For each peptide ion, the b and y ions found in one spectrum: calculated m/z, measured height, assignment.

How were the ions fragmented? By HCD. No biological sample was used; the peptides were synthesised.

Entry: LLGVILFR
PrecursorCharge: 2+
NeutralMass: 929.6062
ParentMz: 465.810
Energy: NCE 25
Mz: [227.175, 284.197, 322.187, 383.265, 409.268, 435.271, 496.349, 548.355, 647.424, 704.445, 817.529]
rel_int: [0.22, 0.08, 0.02, 0.05, 0.02, 0.07, 0.01, 0.25, 0.04, 1.00, 0.11]
label: ["b2", "b3", "y2", "b4", "y7^2+", "y3", "b5", "y4", "y5", "y6", "y7"]

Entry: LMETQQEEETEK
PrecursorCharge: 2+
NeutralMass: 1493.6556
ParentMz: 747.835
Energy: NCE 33
Mz: [147.113, 245.132, 276.155, 374.174, 377.203, 475.222, 506.246, 510.728, 561.251, 603.281, 635.288, 691.293, 731.339, 764.331, 860.382, 892.389, 1020.448, 1121.496, 1250.538, 1381.579]
rel_int: [0.21, 1.00, 0.19, 0.27, 0.39, 0.08, 0.33, 0.03, 0.05, 0.04, 0.45, 0.03, 0.02, 0.58, 0.03, 0.63, 0.33, 0.90, 0.90, 0.14]
label: ["y1", "b2", "y2", "b3", "y3", "b4", "y4", "y8^2+", "y9^2+", "b5", "y5", "y11^2+", "b6", "y6", "b7", "y7", "y8", "y9", "y10", "y11"]

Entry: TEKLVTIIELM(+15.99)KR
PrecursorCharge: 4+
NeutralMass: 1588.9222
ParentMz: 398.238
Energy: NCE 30
Mz: [175.119, 225.628, 231.098, 269.158, 282.170, 303.214, 306.853, 336.700, 340.535, 346.692, 359.193, 403.234, 450.249, 453.951, 459.776, 472.277, 510.300, 559.834, 563.333, 571.345, 616.376, 672.393, 692.376, 785.477, 805.460, 918.544, 1019.592]
rel_int: [0.21, 0.01, 0.12, 0.02, 0.10, 0.13, 0.02, 0.03, 0.01, 0.20, 0.13, 1.00, 0.15, 0.04, 0.29, 0.37, 0.30, 0.07, 0.40, 0.13, 0.04, 0.08, 0.63, 0.02, 0.37, 0.02, 0.01]
label: ["y1", "y3^2+", "b2", "y6^3+", "y4^2+", "y2", "y7^3+", "b6^2+", "y8^3+", "y5^2+", "b3", "y6^2+", "y3", "y11^3+", "y7^2+", "b4", "y8^2+", "y9^2+", "y4", "b5", "y10^2+", "b6", "y5", "b7", "y6", "y7", "y8"]